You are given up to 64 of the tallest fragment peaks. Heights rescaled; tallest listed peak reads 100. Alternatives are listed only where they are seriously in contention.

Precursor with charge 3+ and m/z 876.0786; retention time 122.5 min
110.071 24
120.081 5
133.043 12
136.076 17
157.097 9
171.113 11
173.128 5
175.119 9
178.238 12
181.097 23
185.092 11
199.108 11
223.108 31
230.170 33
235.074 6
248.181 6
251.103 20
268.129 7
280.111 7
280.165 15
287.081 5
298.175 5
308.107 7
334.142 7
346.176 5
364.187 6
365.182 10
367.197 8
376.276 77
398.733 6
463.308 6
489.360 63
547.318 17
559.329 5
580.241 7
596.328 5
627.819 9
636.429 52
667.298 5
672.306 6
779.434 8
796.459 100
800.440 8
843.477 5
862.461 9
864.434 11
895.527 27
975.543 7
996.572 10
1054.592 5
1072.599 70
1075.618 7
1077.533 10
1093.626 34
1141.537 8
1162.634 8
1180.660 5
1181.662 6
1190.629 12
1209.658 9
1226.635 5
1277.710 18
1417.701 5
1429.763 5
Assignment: SYLSM[Oxidation]VGSC[Carbamidomethyl]C[Carbamidomethyl]TSPSPTVC[Carbamidomethyl]FLK[TMT6plex], secure, 99%
Mods: oxidation on M5, carbamidomethylation on C9, carbamidomethylation on C10, carbamidomethylation on C18 and a TMT 6/10/11-plex tag on K21 | Theoretical neutral mass: 2625.2150 Da | Error: -0.4 ppm | Share of listed intensity explained: 70% | Cleavages seen: 11 of 20 | Protein's organism: Felis catus
Assignments:
  376.276 y1
  489.360 y2
  636.429 y3
  796.459 y4
  398.733 y4 2+
  895.527 y5
  996.572 y6
  1093.626 y7
  547.318 y7 2+
  1180.660 y8
  1277.710 y9
  251.103 b2
  364.187 b3
  779.434 y4-NH3
  1075.618 y7-H2O
  346.176 b3-H2O
  580.241 b5-H2O
  223.108 a2
  157.097 internal VG
  171.113 internal PT-CO
  181.097 internal PT-H2O
  185.092 internal SP
  199.108 internal PT
  235.074 internal SM[Oxidation]
  280.111 internal C[Carbamidomethyl]F-CO
  280.165 internal PTV-H2O
  298.175 internal PTV
  308.107 internal C[Carbamidomethyl]F
  334.142 internal SM[Oxidation]V
  120.081 imm. F
  133.043 imm. C(cam)
  136.076 imm. Y
  230.170 intact tag
  1181.662 y8 M+1

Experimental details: Sampled organism(s): Felis catus. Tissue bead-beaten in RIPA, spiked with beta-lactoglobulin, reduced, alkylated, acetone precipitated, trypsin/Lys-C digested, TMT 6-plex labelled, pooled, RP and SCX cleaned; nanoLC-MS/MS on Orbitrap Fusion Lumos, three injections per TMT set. Sample conditions: material: kidney medulla. The peptides result from digestion with trypsin. Mass spectrometer: Orbitrap Fusion Lumos.